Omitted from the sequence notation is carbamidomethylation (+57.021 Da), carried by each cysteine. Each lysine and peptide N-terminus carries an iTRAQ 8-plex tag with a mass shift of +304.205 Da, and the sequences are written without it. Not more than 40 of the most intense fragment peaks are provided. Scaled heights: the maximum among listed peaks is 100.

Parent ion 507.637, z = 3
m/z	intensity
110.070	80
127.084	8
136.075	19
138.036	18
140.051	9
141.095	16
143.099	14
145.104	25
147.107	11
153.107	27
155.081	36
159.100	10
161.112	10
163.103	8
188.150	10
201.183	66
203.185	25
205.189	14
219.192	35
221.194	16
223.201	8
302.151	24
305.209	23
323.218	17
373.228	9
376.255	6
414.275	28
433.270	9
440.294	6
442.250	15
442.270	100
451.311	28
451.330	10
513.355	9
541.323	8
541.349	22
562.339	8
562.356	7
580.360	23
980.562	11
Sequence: HVPGFVEK
Chance of being right: 0.90
Modifications: only the fixed ones; Formula: C57[13C]14H113N17[15N]2O17; Theoretical neutral mass: 1519.8972 Da; Backbone bonds with an ion: 4 of 7; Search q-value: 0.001; Observed mass: 1519.889 Da; Stretches of unproven order: P3-V6
Ion assignments: y1+ 451.311, y2+ 580.360, y6+ 980.562, b1+ 442.270, b2+ 541.349, y2-H2O+ 562.356, a1+ 414.275, a2+ 513.355, int. PGF 302.151, immonium H 110.070, whole tag 305.209

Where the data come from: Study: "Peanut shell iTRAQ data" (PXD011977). Source organism: Arachis hypogaea. The sample: run type: fraction series; material: shell; extract: high-pH reversed-phase peptide fraction; itraq channels: mixed treatment conditions. Protein cleavage by trypsin. The data come from TripleTOF 5600.